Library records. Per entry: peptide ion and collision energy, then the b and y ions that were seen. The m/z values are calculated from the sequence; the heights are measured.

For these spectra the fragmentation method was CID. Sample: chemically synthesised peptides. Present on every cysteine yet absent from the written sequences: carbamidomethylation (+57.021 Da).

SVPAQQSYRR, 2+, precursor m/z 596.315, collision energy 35
175.119 2 y1
419.220 1 y6++
454.738 1 y7++
503.265 100 y8++
552.799 3 y9++
581.315 8 y4
709.374 2 y5
837.433 1 y6
1005.522 5 y8
1017.511 10 b9

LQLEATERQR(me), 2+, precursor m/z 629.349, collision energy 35
189.135 15 y1
242.150 53 b2
317.193 12 y2
352.196 6 y5++
355.234 16 b3
387.714 100 y6++
452.236 14 y7++
471.256 5 b8++
473.294 69 y3
484.277 13 b4
508.778 33 y8++
555.314 19 b5
572.807 12 y9++
602.337 14 y4
656.361 4 b6
703.385 10 y5
774.422 19 y6
785.404 8 b7
903.464 11 y7
941.505 21 b8
1016.548 13 y8
1069.564 37 b9

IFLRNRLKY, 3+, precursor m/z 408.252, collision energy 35
182.081 17 y1
261.160 4 b2
310.176 3 y2
400.748 3 b6++
425.256 2 y6++
457.290 2 b7++
481.798 51 y7++
521.338 60 b8++
530.345 88 b4
555.333 100 y8++

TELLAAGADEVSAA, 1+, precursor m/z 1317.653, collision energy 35
528.303 2 b5
599.340 4 b6
656.361 3 b7
719.321 6 y8
727.398 15 b8
790.358 9 y9
842.425 10 b9
861.395 8 y10
971.468 33 b10
974.479 5 y11
1070.536 100 b11
1087.563 6 y12
1157.568 39 b12
1228.606 87 b13

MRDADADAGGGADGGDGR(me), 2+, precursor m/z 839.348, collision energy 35
246.156 25 y2
288.149 2 b2
361.183 1 y3
403.176 5 b3
416.681 1 y10++
474.213 1 b4
475.226 44 y5
545.231 1 y13++
589.240 64 b5
590.253 11 y6
602.238 32 b13++
602.745 24 y14++
660.277 2 b6
661.290 3 y7
695.777 2 y16++
716.773 2 b16++
718.311 4 y8
775.333 100 y9
832.354 6 y10
903.391 76 y11
960.384 2 b10
1017.405 1 b11
1018.418 8 y12
1088.443 4 b12
1089.456 49 y13
1203.469 80 b13
1204.483 23 y14
1260.491 1 b14
1275.520 9 y15
1317.512 1 b15
1390.547 4 y16
1432.539 56 b16
1489.561 2 b17

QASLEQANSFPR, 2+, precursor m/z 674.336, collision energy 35
272.172 79 y2
419.240 57 y3
506.272 43 y4
529.262 14 b5
531.272 29 y9++
574.788 14 y10++
620.315 64 y5
657.320 50 b6
691.352 71 y6
728.357 7 b7
819.411 100 y7
842.400 7 b8
929.432 14 b9
948.453 64 y8
1061.537 21 y9
1076.501 21 b10
1148.569 43 y10